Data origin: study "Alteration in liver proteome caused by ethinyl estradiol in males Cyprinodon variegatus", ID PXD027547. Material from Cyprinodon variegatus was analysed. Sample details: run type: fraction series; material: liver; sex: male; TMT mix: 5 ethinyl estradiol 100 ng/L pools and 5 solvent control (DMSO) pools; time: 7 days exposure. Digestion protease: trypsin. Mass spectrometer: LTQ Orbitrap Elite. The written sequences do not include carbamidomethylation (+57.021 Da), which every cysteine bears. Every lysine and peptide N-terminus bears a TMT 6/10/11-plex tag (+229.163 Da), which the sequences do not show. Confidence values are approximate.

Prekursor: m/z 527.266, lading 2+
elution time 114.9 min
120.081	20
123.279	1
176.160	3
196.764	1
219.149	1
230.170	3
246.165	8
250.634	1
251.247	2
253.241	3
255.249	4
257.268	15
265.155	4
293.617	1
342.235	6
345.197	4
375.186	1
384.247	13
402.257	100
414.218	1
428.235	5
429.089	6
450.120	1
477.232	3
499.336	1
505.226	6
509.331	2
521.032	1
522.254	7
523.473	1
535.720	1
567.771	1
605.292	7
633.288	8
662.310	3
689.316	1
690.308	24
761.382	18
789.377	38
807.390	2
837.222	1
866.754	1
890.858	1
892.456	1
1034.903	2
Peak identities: 265.155 = y2 | 345.197 = b1 | 505.226 = b2 | 633.288 = b3 | 690.308 = b4 | 789.377 = b5 | 477.232 = a2 | 605.292 = a3 | 662.310 = a4 | 761.382 = a5 | 120.081 = imm(F) | 230.170 = cleaved tag
Sequence: N[Deamidated]CQGVFV
Assignment confidence: 0.98
Alternatives: none
Formula: C43[13C]4H73N10[15N]O14S
Theoretical neutral mass: 1052.5164 Da
Explained intensity: 41%
Bond coverage: 5 of 6
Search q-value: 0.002
Residues whose order the peaks leave open: F6-V7